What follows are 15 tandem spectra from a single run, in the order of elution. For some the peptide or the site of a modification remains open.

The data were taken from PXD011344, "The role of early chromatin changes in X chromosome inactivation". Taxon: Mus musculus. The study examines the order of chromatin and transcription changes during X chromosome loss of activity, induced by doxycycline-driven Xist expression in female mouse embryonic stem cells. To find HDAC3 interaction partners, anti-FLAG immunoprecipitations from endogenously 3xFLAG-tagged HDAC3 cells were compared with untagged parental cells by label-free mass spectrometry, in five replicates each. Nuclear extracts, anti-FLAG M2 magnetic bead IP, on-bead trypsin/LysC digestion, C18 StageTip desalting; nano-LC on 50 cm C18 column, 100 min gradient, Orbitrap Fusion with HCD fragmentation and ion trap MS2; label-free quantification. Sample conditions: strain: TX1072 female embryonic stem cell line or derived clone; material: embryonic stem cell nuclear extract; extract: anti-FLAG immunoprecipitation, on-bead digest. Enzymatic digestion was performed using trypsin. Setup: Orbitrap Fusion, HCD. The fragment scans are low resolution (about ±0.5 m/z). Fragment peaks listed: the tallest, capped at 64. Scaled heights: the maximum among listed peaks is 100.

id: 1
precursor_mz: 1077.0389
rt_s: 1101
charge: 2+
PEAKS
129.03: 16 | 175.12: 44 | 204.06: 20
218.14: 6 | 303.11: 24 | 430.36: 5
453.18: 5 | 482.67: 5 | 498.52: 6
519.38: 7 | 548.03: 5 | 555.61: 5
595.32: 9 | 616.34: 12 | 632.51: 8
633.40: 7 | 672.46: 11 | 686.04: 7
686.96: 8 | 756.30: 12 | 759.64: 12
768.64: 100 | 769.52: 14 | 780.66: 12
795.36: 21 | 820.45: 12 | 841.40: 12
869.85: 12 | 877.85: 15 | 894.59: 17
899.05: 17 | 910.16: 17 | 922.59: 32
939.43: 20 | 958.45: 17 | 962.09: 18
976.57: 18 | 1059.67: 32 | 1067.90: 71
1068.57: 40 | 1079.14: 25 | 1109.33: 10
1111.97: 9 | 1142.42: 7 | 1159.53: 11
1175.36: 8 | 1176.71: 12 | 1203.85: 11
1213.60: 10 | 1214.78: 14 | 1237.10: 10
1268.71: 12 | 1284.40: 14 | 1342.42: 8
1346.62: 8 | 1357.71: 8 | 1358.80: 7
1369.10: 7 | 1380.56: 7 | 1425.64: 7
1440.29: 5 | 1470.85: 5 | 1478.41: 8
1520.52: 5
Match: LSTLSDQVNQRDFESEKR as its M+1 isotope [confident]
Modifications: none
Calculated mass: 2151.0556 Da
Labelled peaks: 175.12 = y1, 303.11 = y2, 519.38 = y4, 795.36 = y6, 768.64 = y12++, 869.85 = y14++, 976.57 = y16++, 958.45 = b9, 1357.71 = b12, 1067.90 = precursor-H2O++, 1358.80 = b12 M+1

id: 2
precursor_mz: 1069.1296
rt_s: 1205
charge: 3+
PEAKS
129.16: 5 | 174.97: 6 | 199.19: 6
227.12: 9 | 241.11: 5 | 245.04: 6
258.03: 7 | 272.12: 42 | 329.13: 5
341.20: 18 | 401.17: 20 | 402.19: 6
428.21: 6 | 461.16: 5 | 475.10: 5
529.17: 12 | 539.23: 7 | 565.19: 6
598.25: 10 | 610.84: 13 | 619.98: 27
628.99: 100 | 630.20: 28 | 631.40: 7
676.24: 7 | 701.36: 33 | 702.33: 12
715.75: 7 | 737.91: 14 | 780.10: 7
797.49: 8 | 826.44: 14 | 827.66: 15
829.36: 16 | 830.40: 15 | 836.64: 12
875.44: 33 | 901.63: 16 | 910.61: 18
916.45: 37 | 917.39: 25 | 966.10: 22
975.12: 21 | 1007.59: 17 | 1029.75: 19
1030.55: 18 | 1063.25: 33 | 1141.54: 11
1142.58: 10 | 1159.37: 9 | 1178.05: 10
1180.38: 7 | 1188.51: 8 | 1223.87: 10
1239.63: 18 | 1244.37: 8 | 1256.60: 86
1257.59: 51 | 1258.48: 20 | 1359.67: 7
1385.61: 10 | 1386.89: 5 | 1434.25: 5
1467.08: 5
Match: QEAIREVDSSEDDTDEEPENSQATQEPR as its M+1 isotope [confident]
Modifications: none
Calculated mass: 3203.3610 Da
Labelled peaks: 174.97 = y1, 272.12 = y2, 401.17 = y3, 529.17 = y4, 701.36 = y6, 829.36 = y7, 916.45 = y8, 1159.37 = y10, 1256.60 = y11, 628.99 = y11++, 1385.61 = y12, 1239.63 = y22++, 258.03 = b2, 329.13 = b3, 598.25 = b5, 826.44 = b7, 1359.67 = b12, 737.91 = b13++, 910.61 = b16++, 975.12 = b17++, 1188.51 = b21++, 1467.08 = b26++, 1141.54 = y10-H2O, 241.11 = b2-NH3, 901.63 = b16-H2O++, 966.10 = b17-H2O++, 402.19 = y3 M+1, 702.33 = y6 M+1, 917.39 = y8 M+1, 1142.58 = y10-H2O M+1, 1257.59 = y11 M+1

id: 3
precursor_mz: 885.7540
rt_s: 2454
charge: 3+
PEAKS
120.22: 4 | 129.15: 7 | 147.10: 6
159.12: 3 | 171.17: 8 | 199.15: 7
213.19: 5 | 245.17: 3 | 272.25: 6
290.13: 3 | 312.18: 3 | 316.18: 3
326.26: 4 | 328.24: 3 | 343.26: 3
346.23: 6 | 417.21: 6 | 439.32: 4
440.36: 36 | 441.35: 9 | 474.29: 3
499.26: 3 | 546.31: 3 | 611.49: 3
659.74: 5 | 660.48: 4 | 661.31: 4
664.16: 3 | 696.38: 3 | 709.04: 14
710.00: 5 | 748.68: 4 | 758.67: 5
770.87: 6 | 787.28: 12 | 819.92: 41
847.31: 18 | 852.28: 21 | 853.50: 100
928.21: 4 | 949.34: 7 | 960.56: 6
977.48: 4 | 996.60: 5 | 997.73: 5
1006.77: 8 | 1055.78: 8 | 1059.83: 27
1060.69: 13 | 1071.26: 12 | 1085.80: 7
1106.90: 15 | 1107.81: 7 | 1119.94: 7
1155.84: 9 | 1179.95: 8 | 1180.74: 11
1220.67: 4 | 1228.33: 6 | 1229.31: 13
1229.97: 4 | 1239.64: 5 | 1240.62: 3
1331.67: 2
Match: TPFAEDQLHTVPERSPENS(+79.97)PPVK [probable]; or TPFAEDQLHTVPERS(+79.97)PENSPPVK [unlikely]
Too few site-determining ions to place the modification firmly.
Modifications: phosphorylation on S19
Calculated mass: 2654.2378 Da
Labelled peaks (first sequence): 147.10 = y1, 343.26 = y3, 440.36 = y4, 474.29 = y8++, 709.04 = y12++, 1055.78 = y18++, 1119.94 = y19++, 1155.84 = y20++, 1229.31 = y21++, 819.92 = y21+++, 852.28 = y22+++, 199.15 = b2, 346.23 = b3, 417.21 = b4, 546.31 = b5, 1239.64 = b11, 129.15 = y1-H2O, 326.26 = y3-NH3, 312.18 = y6-H3PO4++, 1006.77 = y18-H3PO4++, 1071.26 = y19-H3PO4++, 1106.90 = y20-H3PO4++, 787.28 = y21-H3PO4+++, 328.24 = b3-H2O, 1059.83 = b19-H3PO4++, 171.17 = a2, 853.50 = precursor-H3PO4+++, 120.22 = imm(F), 441.35 = y4 M+1, 1240.62 = b11 M+1

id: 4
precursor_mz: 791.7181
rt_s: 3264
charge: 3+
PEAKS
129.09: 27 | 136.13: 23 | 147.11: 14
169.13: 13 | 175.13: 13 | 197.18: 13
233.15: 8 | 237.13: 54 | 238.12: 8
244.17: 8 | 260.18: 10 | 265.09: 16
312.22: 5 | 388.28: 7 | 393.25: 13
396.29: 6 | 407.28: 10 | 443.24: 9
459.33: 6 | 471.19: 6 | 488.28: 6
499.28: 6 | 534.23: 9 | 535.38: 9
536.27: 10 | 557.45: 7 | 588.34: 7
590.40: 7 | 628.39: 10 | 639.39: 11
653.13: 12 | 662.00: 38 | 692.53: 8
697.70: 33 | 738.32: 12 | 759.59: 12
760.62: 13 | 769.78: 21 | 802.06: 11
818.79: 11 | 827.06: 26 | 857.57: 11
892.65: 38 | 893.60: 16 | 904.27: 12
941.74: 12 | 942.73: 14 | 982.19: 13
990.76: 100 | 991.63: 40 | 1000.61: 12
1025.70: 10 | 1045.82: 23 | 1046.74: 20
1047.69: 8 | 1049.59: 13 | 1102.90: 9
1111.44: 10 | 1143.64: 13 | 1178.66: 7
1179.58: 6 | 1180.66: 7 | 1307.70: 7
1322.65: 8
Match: TYQPVMDTEEESAEKVQFLK as its M+1 isotope [confident]
Modifications: none
Calculated mass: 2371.1253 Da
Labelled peaks: 147.11 = y1, 260.18 = y2, 407.28 = y3, 535.38 = y4, 1049.59 = y9, 1178.66 = y10, 1307.70 = y11, 769.78 = y13++, 827.06 = y14++, 892.65 = y15++, 628.39 = y16+++, 990.76 = y17++, 265.09 = b2, 393.25 = b3, 662.00 = b11++, 129.09 = y1-H2O, 760.62 = y13-H2O++, 237.13 = a2, 136.13 = imm(Y), 1179.58 = y10 M+1

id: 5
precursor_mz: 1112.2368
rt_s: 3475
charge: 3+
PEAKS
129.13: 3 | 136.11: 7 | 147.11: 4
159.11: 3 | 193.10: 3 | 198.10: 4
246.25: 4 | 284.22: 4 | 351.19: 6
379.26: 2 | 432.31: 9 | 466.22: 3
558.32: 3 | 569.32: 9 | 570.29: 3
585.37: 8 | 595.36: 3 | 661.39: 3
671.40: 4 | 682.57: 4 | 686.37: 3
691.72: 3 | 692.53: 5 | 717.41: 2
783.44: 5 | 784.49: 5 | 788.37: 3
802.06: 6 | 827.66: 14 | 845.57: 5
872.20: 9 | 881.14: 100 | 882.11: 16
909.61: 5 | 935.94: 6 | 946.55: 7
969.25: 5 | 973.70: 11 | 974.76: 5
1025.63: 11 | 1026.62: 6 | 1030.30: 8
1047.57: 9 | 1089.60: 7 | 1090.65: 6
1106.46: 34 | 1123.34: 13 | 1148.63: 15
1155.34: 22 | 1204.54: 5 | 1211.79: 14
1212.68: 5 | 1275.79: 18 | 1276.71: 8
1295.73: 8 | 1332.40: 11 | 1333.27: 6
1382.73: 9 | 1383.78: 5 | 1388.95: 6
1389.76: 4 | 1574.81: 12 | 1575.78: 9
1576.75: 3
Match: STLQQLLKLPQEEGDHQIADAETAEEVKGR as its M+1 isotope [confident]
Modifications: none
Calculated mass: 3332.6848 Da
Labelled peaks: 717.41 = y6, 788.37 = y7, 1089.60 = y10, 1204.54 = y11, 827.66 = y15++, 1155.34 = y21++, 1211.79 = y22++, 1332.40 = y24++, 558.32 = b5, 671.40 = b6, 1025.63 = b9, 783.44 = b14++, 909.61 = b16++, 973.70 = b17++, 1030.30 = b18++, 1123.34 = b20++, 284.22 = b3-H2O, 1275.79 = y12 or y23++, 1026.62 = b9 M+1, 1090.65 = y10 M+1

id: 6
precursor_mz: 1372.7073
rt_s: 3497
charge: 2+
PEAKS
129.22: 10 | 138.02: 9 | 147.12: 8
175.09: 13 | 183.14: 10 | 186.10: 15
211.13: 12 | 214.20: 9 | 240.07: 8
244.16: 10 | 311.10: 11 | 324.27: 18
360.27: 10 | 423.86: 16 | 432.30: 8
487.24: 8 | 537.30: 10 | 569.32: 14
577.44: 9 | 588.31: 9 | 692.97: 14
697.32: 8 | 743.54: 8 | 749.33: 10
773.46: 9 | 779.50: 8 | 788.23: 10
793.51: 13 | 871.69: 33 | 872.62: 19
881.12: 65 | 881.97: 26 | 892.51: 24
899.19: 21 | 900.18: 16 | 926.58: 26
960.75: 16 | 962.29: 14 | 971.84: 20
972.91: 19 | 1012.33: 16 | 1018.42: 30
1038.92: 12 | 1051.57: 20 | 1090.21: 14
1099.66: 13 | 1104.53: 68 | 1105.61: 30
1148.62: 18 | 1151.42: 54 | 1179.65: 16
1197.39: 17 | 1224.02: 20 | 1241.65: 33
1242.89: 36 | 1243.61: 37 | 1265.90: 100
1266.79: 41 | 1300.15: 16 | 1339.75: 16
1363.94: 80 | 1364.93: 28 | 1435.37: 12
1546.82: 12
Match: NVPILYTASQACLQHPDVAAYKANR as its M+1 isotope [confident]
Modifications: none
Calculated mass: 2742.3912 Da
Labelled peaks: 175.09 = y1, 360.27 = y3, 793.51 = y7, 892.51 = y8, 1104.53 = y10, 1241.65 = y11, 1265.90 = y23++, 214.20 = b2, 311.10 = b3, 537.30 = b5, 926.58 = b17++, 1243.61 = b12-H2O, 186.10 = a2, 773.46 = a7, 1105.61 = y10 M+1

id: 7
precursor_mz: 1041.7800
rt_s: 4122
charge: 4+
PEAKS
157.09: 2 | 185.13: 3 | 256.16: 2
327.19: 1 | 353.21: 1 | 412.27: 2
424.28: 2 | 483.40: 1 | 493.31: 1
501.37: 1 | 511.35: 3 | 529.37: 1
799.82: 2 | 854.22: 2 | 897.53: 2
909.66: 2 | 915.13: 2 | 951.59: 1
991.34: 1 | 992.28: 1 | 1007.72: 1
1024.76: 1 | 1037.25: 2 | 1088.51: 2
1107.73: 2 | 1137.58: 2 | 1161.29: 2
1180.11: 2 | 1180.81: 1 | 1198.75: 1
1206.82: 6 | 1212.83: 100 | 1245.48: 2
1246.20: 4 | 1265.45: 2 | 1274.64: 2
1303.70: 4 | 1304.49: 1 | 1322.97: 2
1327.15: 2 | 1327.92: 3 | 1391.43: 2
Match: ALASSVPGATTLLSLHDSEVSLNAPANRENGSQAILYHCR as its M+1 isotope [likely]; or ALASSVPGATTLLSLHDSEVSLNAPANREN(+0.98)GSQAILYHCR [unlikely]
The 1 Da shift has two readings: isotope or deamidation.
Labelled peaks (first sequence): 1265.45 = y23++, 1322.97 = y24++, 1137.58 = y31+++, 1245.48 = y35+++, 1274.64 = y36+++, 1303.70 = y37+++, 1327.15 = y38+++, 185.13 = b2, 511.35 = b6-H2O

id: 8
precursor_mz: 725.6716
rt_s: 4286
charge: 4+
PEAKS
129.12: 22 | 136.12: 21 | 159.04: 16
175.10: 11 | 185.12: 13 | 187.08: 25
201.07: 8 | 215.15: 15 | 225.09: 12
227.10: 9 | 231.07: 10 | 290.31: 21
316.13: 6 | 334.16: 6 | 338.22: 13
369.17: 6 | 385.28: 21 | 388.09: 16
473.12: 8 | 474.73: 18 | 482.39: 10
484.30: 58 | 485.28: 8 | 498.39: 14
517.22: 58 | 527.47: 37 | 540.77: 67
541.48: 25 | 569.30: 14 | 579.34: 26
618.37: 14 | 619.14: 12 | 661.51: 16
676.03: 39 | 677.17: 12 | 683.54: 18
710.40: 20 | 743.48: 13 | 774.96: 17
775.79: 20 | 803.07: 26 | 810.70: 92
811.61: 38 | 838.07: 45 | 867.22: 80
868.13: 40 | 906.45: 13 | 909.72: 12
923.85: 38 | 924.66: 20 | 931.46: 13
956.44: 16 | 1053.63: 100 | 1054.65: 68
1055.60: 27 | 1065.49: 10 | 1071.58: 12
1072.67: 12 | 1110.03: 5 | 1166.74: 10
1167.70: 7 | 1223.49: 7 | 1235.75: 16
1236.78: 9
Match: HSIPLAHVRPVNQVALLPSWNAIPIR as its M+1 isotope [confident]
Modifications: none
Calculated mass: 2897.6504 Da
Labelled peaks: 175.10 = y1, 385.28 = y3, 498.39 = y4, 569.30 = y5, 683.54 = y6, 956.44 = y8, 1053.63 = y9, 527.47 = y9++, 1166.74 = y10, 676.03 = y12++, 225.09 = b2, 338.22 = b3, 661.51 = b12++, 484.30 = b13+++, 774.96 = b14++, 517.22 = b14+++, 810.70 = b15++, 540.77 = b15+++, 867.22 = b16++, 923.85 = b17++, 159.04 = imm(W), 1054.65 = y9 M+1, 1167.70 = y10 M+1

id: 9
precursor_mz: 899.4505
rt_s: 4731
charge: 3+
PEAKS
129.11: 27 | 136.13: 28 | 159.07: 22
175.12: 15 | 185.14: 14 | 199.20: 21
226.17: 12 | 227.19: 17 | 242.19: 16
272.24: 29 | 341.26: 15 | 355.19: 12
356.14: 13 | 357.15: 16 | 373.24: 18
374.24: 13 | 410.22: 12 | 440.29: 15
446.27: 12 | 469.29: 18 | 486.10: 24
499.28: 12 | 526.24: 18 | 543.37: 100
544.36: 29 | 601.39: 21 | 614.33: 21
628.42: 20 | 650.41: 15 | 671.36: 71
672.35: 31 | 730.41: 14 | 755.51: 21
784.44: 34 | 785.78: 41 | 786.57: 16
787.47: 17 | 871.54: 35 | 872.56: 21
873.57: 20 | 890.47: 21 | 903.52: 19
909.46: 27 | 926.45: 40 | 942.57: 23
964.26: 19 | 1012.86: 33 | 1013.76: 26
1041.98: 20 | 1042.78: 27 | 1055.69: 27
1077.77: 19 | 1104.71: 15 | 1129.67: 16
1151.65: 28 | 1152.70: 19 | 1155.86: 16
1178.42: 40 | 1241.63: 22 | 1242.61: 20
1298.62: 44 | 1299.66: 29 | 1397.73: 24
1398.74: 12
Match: GSGTALGGPLDPQFVGPSDASLGAPPSSR as its M+1 isotope [confident]
Modifications: none
Calculated mass: 2694.3249 Da
Labelled peaks: 175.12 = y1, 446.27 = y4, 543.37 = y5, 272.24 = y5++, 614.33 = y6, 671.36 = y7, 784.44 = y8, 871.54 = y9, 942.57 = y10, 1241.63 = y13, 601.39 = b8, 926.45 = b11, 1151.65 = b13, 1012.86 = b22++, 1041.98 = b23++, 356.14 = b5-H2O, 469.29 = b6-H2O, 526.24 = b7-H2O or y5-NH3, 1298.62 = y14 or b14, 1397.73 = y15 or b15, 672.35 = y7 M+1, 872.56 = y9 M+1, 1152.70 = b13 M+1, 1242.61 = y13 M+1

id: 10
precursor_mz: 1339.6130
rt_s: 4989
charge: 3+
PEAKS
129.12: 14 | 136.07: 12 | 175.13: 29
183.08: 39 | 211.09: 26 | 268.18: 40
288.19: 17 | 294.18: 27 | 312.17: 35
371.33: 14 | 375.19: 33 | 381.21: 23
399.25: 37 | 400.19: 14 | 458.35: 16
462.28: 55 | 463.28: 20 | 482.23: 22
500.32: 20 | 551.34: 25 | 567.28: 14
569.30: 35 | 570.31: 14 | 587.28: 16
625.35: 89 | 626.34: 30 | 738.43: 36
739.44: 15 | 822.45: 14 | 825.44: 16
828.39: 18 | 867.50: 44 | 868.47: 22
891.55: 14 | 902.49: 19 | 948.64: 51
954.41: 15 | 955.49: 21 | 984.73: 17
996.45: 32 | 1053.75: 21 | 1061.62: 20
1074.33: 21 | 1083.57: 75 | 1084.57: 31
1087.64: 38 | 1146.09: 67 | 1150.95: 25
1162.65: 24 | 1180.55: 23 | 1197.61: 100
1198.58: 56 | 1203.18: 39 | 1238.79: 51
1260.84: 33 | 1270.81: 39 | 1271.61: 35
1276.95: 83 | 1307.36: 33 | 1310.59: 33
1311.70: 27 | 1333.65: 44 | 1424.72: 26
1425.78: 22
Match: TSPLTSPTNCSHGGLSPSMLDYDTENLNSEEIYSSLR as its M+1 isotope [probable]
Modifications: none
Calculated mass: 4014.8099 Da
Labelled peaks: 175.13 = y1, 288.19 = y2, 375.19 = y3, 462.28 = y4, 625.35 = y5, 738.43 = y6, 867.50 = y7, 996.45 = y8, 1083.57 = y9, 1197.61 = y10, 1310.59 = y11, 1424.72 = y12, 828.39 = y14++, 1238.79 = y21++, 1276.95 = y35+++, 399.25 = b4, 500.32 = b5, 587.28 = b6, 294.18 = b6++, 1180.55 = y10-NH3, 268.18 = b3-H2O, 381.21 = b4-H2O, 482.23 = b5-H2O, 569.30 = b6-H2O, 1333.65 = precursor-H2O+++, 136.07 = imm(Y), 400.19 = b4 M+1, 463.28 = y4 M+1, 570.31 = b6-H2O M+1, 626.34 = y5 M+1, 739.44 = y6 M+1, 868.47 = y7 M+1, 1084.57 = y9 M+1, 1198.58 = y10 M+1, 1311.70 = y11 M+1, 1425.78 = y12 M+1

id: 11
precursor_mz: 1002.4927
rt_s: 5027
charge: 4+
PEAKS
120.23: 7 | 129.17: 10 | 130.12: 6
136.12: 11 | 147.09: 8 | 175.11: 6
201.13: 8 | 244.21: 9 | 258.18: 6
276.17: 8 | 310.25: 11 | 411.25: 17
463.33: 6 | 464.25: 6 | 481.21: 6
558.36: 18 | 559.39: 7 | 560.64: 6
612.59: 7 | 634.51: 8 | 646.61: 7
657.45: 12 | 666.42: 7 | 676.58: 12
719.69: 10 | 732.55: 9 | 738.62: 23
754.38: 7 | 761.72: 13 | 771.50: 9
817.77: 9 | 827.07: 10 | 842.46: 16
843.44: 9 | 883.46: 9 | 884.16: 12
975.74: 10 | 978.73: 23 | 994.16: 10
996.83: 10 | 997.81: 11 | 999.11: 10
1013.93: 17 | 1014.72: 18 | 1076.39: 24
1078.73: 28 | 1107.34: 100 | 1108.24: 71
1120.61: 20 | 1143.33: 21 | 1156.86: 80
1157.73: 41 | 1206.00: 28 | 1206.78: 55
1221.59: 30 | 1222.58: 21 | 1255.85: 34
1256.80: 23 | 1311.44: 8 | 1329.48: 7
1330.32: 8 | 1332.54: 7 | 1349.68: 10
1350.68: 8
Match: VWLRENGQHFPSTVNSCAEGVVVFQTDYGQVFTYK as its M+1 isotope [likely]; or VWLREN(+0.98)GQHFPSTVNSCAEGVVVFQTDYGQVFTYK [unlikely]
The 1 Da shift has two readings: isotope or deamidation.
Labelled peaks (first sequence): 147.09 = y1, 310.25 = y2, 411.25 = y3, 558.36 = y4, 657.45 = y5, 842.46 = y7, 1221.59 = y10, 1349.68 = y11, 634.51 = b10++, 883.46 = b15++, 978.73 = b17++, 1013.93 = b18++, 676.58 = b18+++, 1078.73 = b19++, 719.69 = b19+++, 1107.34 = b20++, 738.62 = b20+++, 1156.86 = b21++, 771.50 = b21+++, 1206.00 = b22++, 1255.85 = b23++, 1329.48 = b24++, 129.17 = y1-H2O, 666.42 = b5-H2O, 258.18 = a2, 1120.61 = y9 or b9, 997.81 = precursor-H2O++++, 120.23 = imm(F), 136.12 = imm(Y), 559.39 = y4 M+1, 843.44 = y7 M+1, 1222.58 = y10 M+1, 1350.68 = y11 M+1

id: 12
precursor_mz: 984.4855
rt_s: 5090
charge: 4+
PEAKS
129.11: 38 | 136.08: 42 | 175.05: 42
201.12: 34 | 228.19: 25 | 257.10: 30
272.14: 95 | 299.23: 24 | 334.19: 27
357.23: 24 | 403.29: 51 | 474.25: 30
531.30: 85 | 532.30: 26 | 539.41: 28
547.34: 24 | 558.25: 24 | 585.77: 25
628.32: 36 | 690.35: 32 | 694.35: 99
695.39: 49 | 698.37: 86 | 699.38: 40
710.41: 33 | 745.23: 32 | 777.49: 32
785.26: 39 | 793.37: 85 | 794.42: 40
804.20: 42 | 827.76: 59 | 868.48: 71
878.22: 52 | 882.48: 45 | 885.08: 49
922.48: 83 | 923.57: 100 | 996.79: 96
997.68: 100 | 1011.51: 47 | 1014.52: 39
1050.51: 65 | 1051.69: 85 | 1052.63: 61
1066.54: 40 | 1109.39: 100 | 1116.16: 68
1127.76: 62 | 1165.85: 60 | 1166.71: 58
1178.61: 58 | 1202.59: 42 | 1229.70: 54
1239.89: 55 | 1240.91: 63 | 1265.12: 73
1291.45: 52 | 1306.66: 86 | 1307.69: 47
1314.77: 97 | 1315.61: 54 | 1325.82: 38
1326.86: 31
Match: LKDINKVAEDLESEGLM(+15.99)AEEVQAVQQQEVYGAMPR as its M+1 isotope [probable]
Modifications: oxidation on M17
Calculated mass: 3932.9136 Da
Labelled peaks: 175.05 = y1, 272.14 = y2, 403.29 = y3, 474.25 = y4, 531.30 = y5, 694.35 = y6, 793.37 = y7, 922.48 = y8, 1050.51 = y9, 1178.61 = y10, 1306.66 = y11, 357.23 = b3, 882.48 = b8, 1011.51 = b9, 878.22 = b16++, 1051.69 = b19++, 1116.16 = b20++, 1165.85 = b21++, 1229.70 = b22++, 1265.12 = b23++, 1314.77 = b24++, 136.08 = imm(Y), 532.30 = y5 M+1, 695.39 = y6 M+1, 794.42 = y7 M+1, 1307.69 = y11 M+1

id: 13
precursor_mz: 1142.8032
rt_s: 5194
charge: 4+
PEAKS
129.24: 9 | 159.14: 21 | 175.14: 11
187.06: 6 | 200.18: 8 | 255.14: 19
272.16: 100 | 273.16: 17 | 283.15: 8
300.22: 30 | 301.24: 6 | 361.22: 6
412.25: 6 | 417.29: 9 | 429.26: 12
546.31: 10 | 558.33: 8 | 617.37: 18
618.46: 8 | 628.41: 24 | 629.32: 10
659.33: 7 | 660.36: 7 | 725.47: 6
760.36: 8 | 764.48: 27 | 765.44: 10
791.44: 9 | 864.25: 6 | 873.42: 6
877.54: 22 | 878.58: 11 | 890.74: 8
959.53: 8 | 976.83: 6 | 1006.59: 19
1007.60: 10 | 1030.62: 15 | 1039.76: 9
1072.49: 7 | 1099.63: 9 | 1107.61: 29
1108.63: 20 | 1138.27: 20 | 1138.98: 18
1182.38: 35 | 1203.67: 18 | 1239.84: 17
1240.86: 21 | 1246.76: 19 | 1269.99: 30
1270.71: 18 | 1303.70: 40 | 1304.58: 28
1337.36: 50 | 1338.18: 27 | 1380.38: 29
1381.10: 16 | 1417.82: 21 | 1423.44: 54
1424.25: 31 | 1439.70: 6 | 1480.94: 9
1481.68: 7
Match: WIEETTAQQEMMKPGQAEDSRVLSEQLSQQTELFAEIER as its M+2 isotope [probable]
Modifications: none
Calculated mass: 4565.1690 Da
Labelled peaks: 175.14 = y1, 417.29 = y3, 546.31 = y4, 617.37 = y5, 764.48 = y6, 877.54 = y7, 1006.59 = y8, 1107.61 = y9, 1138.98 = y19++, 1182.38 = y20++, 1239.84 = y21++, 1480.94 = y26++, 1030.62 = y27+++, 1203.67 = y31+++, 1269.99 = y33+++, 1337.36 = y35+++, 1380.38 = y36+++, 300.22 = b2, 429.26 = b3, 558.33 = b4, 659.33 = b5, 760.36 = b6, 959.53 = b8, 1039.76 = b27+++, 283.15 = b2-NH3, 412.25 = b3-NH3, 272.16 = a2, 1303.70 = y34+++ or y22++, 1423.44 = y37+++ or y25-H2O++, 159.14 = imm(W), 618.46 = y5 M+1, 765.44 = y6 M+1, 878.58 = y7 M+1, 1007.60 = y8 M+1, 1108.63 = y9 M+1

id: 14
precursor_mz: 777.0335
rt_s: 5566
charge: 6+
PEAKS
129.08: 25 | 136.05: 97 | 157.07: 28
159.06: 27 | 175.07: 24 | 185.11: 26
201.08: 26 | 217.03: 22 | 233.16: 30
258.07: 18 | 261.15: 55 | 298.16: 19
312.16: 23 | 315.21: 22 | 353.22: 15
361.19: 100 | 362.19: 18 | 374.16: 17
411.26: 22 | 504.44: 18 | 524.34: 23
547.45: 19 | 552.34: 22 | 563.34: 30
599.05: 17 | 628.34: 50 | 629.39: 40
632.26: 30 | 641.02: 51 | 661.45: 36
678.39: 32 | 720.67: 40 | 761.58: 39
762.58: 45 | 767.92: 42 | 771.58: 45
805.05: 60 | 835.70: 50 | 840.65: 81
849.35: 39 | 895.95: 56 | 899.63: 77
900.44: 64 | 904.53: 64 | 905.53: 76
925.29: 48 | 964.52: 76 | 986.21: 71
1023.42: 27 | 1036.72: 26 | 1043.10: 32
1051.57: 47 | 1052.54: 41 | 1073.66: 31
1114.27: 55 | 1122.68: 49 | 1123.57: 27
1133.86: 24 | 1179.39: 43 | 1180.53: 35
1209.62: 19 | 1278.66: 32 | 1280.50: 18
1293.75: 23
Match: SPILLHPHWDQDTEQETSELESLYQASLQASSHTAYSDWR as its M+1 isotope [probable]; or SPILLHPHWDQ(+0.98)DTEQETSELESLYQASLQASSHTAYSDWR [unlikely]
The 1 Da shift has two readings: isotope or deamidation.
Modifications: none
Calculated mass: 4655.1477 Da
Labelled peaks (first sequence): 175.07 = y1, 361.19 = y2, 563.34 = y4, 1122.68 = y9, 1209.62 = y10, 1280.50 = y11, 641.02 = y11++, 840.65 = y15++, 986.21 = y17++, 185.11 = b2, 298.16 = b3, 411.26 = b4, 524.34 = b5, 661.45 = b6, 599.05 = b10++, 720.67 = b12++, 835.70 = b14++, 899.63 = b15++, 1179.39 = b20++, 157.07 = a2 or y1-H2O, 136.05 = imm(Y), 159.06 = imm(W), 362.19 = y2 M+1, 1123.57 = y9 M+1

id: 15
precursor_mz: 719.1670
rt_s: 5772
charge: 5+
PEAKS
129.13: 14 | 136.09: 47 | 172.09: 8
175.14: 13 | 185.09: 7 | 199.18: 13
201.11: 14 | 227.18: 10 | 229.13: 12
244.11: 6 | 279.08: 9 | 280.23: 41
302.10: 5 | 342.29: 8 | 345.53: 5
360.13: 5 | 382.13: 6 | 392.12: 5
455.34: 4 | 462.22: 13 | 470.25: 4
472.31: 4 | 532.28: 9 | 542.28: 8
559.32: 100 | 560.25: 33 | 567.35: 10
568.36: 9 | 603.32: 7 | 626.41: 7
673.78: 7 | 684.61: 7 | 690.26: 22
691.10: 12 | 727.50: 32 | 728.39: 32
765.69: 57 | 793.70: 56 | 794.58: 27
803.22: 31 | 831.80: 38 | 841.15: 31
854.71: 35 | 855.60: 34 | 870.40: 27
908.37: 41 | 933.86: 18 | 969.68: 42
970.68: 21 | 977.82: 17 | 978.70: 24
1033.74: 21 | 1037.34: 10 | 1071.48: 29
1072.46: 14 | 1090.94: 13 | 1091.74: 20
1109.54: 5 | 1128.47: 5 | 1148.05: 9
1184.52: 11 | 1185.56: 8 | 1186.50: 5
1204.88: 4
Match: LDGGRQQWRPVLMAVTEKDLLLYDCMPWTR as its M+1 isotope [probable]
Modifications: none
Calculated mass: 3589.7996 Da
Labelled peaks: 175.14 = y1, 462.22 = y3, 559.32 = y4, 280.23 = y4++, 690.26 = y5, 908.37 = y7, 1071.48 = y8, 1184.52 = y9, 229.13 = b2, 172.09 = b4++, 854.71 = b15++, 969.68 = b17++, 1033.74 = b18++, 1090.94 = b19++, 1148.05 = b20++, 765.69 = b20+++, 803.22 = b21+++, 841.15 = b22+++, 542.28 = y4-NH3, 201.11 = a2, 136.09 = imm(Y), 560.25 = y4 M+1, 691.10 = y5 M+1, 1072.46 = y8 M+1, 1185.56 = y9 M+1